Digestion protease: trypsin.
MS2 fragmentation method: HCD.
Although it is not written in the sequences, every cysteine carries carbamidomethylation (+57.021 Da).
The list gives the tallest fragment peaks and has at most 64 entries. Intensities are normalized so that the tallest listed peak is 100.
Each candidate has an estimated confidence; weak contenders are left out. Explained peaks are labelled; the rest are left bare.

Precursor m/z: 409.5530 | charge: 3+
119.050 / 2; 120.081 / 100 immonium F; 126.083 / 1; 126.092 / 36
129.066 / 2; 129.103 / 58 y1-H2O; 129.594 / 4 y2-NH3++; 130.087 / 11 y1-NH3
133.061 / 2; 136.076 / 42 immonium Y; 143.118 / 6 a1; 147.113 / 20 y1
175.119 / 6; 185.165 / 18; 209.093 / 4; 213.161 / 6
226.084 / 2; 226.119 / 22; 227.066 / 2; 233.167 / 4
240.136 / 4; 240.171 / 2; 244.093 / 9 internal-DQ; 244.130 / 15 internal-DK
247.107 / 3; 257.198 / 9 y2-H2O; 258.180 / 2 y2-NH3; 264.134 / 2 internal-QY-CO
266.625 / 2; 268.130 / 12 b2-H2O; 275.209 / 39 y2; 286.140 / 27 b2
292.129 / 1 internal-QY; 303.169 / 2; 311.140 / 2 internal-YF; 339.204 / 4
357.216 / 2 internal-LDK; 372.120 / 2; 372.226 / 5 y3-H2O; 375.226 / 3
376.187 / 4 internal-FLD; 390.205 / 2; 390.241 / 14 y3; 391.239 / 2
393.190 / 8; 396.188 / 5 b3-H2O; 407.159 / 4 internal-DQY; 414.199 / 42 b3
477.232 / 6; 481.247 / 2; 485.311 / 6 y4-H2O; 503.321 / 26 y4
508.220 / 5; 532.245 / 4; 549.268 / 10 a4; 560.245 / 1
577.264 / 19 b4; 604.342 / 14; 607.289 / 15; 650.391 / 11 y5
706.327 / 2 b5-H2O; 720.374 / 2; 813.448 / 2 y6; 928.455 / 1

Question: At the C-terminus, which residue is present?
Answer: Residue: lysine (K).

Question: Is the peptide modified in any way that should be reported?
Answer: Yes, it bears acetylation on the N-terminus.

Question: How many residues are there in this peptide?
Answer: A total of 9 residues.

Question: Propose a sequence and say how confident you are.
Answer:
1. (ac)-KDQYFLDKK: confident

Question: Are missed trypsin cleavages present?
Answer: 2, namely after K1 and K8.